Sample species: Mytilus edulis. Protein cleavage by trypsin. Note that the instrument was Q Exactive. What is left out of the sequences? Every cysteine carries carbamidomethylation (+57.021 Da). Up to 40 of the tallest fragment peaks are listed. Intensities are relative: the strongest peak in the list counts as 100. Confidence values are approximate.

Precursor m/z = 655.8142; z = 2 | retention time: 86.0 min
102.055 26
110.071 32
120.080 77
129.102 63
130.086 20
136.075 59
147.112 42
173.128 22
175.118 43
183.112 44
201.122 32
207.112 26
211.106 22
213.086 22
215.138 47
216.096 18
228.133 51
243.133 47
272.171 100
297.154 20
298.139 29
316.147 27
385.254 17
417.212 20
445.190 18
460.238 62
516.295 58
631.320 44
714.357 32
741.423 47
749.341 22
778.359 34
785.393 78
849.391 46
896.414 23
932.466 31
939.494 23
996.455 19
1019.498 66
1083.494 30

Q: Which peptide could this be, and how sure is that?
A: LNSFAM[+15.9949]DMIPR (99%)

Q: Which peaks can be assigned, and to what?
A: 175.118 -> y1 | 272.171 -> y2 | 385.254 -> y3 | 516.295 -> y4 | 631.320 -> y5 | 778.359 -> y6 | 849.391 -> y7 | 996.455 -> y8 | 1083.494 -> y9 | 228.133 -> b2 | 714.357 -> y6-CH4SO | 785.393 -> y7-CH4SO | 932.466 -> y8-CH4SO | 1019.498 -> y9-CH4SO | 211.106 -> b2-NH3 | 297.154 -> b3-H2O | 298.139 -> b3-NH3 | 120.080 -> immonium F

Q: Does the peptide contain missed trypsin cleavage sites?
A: None were missed.

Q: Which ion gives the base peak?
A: Peak m/z 272.171 -> y2: the last 2 residues (PR), charge 1+.

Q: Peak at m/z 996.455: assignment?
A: m/z 996.455 is due to y8, that is, the last 8 residues (FAMDMIPR), charge 1+.

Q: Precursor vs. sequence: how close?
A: Theoretical m/z = 655.8152, thus error = -1.5 ppm.